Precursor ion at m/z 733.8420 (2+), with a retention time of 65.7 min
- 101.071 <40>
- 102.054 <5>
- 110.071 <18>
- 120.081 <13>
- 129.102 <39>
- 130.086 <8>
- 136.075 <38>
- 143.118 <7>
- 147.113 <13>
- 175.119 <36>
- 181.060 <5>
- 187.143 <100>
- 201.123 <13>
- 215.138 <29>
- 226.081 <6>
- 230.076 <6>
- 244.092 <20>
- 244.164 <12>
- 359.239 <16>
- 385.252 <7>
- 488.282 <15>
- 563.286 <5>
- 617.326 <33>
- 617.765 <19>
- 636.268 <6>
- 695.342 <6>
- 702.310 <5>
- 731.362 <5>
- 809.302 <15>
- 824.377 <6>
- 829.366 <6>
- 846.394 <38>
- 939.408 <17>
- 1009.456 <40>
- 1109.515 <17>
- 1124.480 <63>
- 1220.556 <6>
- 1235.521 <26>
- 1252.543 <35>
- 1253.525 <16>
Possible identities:
1. TLQDYNDEEALR | high, 99%
Elemental formula: C61H95N17O25
Calculated monoisotopic mass: 1465.6685 Da
Mass error: +0.6 ppm
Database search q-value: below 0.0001
From protein: CCKAR (MEDL_13181, A0A8S3QZI1)
Taxon: Mytilus edulis
Measured neutral mass: 1465.669 Da
Peak identities:
- 101.071 <40> "immonium Q"
- 102.054 <5> "immonium E"
- 110.071 <18> "?"
- 120.081 <13> "?"
- 129.102 <39> "?"
- 130.086 <8> "?"
- 136.075 <38> "immonium Y"
- 143.118 <7> "?"
- 147.113 <13> "?"
- 175.119 <36> "y1"
- 181.060 <5> "?"
- 187.143 <100> "a2"
- 201.123 <13> "?"
- 215.138 <29> "b2"
- 226.081 <6> "?"
- 230.076 <6> "int(ND)"
- 244.092 <20> "int(QD)"
- 244.164 <12> "?"
- 359.239 <16> "y3"
- 385.252 <7> "?"
- 488.282 <15> "y4"
- 563.286 <5> "?"
- 617.326 <33> "y5"
- 617.765 <19> "y10-H2O++"
- 636.268 <6> "?"
- 695.342 <6> "?"
- 702.310 <5> "?"
- 731.362 <5> "?"
- 809.302 <15> "?"
- 824.377 <6> "?"
- 829.366 <6> "y7-NH3"
- 846.394 <38> "y7"
- 939.408 <17> "?"
- 1009.456 <40> "y8"
- 1109.515 <17> "?"
- 1124.480 <63> "y9"
- 1220.556 <6> "?"
- 1235.521 <26> "y10-NH3"
- 1252.543 <35> "y10"
- 1253.525 <16> "?"

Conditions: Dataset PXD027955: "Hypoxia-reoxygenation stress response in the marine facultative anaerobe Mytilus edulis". Sampled organism(s): Mytilus edulis. Experimental condition: material: digestive gland mitochondria; extract: phosphoprotein enrichment; treatment: hypoxia-reoxygenation (10 min anoxia, 15 min reoxygenation). The peptides result from digestion with trypsin. The experiment used Q Exactive as its mass spectrometer.